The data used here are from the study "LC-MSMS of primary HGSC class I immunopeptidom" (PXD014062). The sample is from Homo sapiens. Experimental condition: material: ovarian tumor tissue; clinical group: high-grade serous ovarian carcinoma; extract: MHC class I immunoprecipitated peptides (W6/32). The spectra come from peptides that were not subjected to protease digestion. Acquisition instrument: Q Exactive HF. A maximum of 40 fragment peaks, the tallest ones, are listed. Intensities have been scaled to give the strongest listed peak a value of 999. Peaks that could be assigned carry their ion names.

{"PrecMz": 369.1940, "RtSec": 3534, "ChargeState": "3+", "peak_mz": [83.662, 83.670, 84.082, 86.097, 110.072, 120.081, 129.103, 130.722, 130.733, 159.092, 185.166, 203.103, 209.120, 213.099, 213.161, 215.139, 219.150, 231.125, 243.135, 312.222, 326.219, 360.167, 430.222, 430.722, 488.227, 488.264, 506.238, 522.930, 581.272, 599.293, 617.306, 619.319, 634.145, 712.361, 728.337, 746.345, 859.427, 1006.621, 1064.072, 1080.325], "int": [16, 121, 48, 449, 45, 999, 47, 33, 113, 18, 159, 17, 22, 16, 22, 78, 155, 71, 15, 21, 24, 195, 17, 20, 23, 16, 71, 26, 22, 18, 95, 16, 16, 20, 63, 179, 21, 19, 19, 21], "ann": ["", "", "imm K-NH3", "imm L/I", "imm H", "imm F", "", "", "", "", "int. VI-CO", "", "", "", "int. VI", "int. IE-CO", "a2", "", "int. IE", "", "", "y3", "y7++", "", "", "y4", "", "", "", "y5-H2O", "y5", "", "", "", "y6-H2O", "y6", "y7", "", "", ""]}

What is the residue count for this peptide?
Its length is 9 residues.

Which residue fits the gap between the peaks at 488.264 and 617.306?
Gap: 129.042 | Match: glutamate (E) | Residue mass: 129.043

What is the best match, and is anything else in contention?
FVIEEKHGF [99%]

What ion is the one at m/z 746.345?
m/z 746.345 is labelled y6, which refers to the last 6 residues (EEKHGF), charge 1+.

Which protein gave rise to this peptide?
CAAX prenyl protease 1 homolog (ZMPSTE24, O75844), residues 147 to 155.

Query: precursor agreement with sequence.
We calculate m/z 369.1941, so the error is -0.2 ppm.

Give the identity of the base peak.
The ion imm F gives the peak at m/z 120.081; it corresponds to the immonium ion of phenylalanine.